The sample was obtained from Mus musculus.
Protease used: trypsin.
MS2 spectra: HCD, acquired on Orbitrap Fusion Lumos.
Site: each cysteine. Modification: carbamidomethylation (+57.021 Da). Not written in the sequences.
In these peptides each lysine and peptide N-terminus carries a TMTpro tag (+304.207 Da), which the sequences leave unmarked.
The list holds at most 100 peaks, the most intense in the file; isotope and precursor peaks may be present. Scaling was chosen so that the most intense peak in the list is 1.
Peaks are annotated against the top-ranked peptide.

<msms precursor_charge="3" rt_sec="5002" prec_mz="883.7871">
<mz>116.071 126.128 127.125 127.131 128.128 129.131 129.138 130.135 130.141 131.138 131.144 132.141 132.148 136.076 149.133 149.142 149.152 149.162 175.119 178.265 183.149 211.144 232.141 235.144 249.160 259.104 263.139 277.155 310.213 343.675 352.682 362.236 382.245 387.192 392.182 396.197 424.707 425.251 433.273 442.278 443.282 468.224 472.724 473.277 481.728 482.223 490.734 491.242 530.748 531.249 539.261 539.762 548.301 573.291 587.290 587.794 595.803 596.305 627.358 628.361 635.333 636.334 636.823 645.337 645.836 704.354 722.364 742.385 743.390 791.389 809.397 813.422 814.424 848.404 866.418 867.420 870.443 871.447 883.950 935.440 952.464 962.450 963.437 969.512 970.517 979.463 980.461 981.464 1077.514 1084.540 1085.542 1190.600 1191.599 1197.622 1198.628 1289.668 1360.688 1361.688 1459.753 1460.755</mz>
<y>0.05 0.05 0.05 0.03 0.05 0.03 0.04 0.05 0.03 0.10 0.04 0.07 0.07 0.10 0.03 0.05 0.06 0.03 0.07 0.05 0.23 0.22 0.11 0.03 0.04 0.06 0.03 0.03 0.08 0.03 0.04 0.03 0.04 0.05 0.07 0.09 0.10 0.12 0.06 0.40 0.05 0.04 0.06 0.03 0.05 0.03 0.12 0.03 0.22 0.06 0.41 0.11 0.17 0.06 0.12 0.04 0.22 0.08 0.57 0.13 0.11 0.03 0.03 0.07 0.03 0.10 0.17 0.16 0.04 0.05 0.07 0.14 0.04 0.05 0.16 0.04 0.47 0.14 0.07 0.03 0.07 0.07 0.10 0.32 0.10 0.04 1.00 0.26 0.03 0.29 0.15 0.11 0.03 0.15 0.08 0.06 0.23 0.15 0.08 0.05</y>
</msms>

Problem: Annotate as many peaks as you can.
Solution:
  175.12 y1 +R
  232.14 y2 +G
  442.28 y4 +PL
  627.36 y6 +GQ
  742.39 y7 +D
  813.42 y8 +A
  870.44 y9 +G
  969.51 y10 +V
  1084.54 y11 +D
  1197.62 y12 +L
  1360.69 y13 +Y
  1459.75 y14 +V
  362.24 b1 +G
  433.27 b2 +A
  548.30 b3 +N[+0.9840]
  635.33 b4 +S
  722.36 b5 +S
  809.40 b6 +S
  866.42 b7 +G
  980.46 b8 +N
  1077.51 b9 +P
  1190.60 b10 +L
  1289.67 b11 +V
  425.25 y4-NH3
  704.35 b5-H2O
  791.39 b6-H2O
  848.40 b7-H2O
  962.45 b8-H2O
  963.44 b8-NH3
  952.46 a8
  183.15 internal PL-CO
  211.14 internal PL
  235.14 internal VY-CO
  249.16 internal YL-CO
  259.10 internal SGN
  263.14 internal VY
  277.16 internal YL
  310.21 internal PLV
  392.18 internal YLD
  473.28 internal PLVY
  136.08 Imm-Y
  126.13 reporter ion
  127.13 reporter ion
  127.13 reporter ion
  128.13 reporter ion
  129.13 reporter ion
  129.14 reporter ion
  130.14 reporter ion
  130.14 reporter ion
  131.14 reporter ion
  131.14 reporter ion
  132.14 reporter ion
  132.15 reporter ion
  443.28 y4 iso1
  628.36 y6 iso1
  636.33 b4 iso1
  743.39 y7 iso1
  814.42 y8 iso1
  867.42 b7 iso1
  871.45 y9 iso1
  970.52 y10 iso1
  981.46 b8 iso1
  1085.54 y11 iso1
  1191.60 b10 iso1
  1198.63 y12 iso1
  1361.69 y13 iso1
  1460.76 y14 iso1

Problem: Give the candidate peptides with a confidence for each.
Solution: GAN[+0.9840]SSSGNPLVYLDVGADGQPLGR, probability 0.99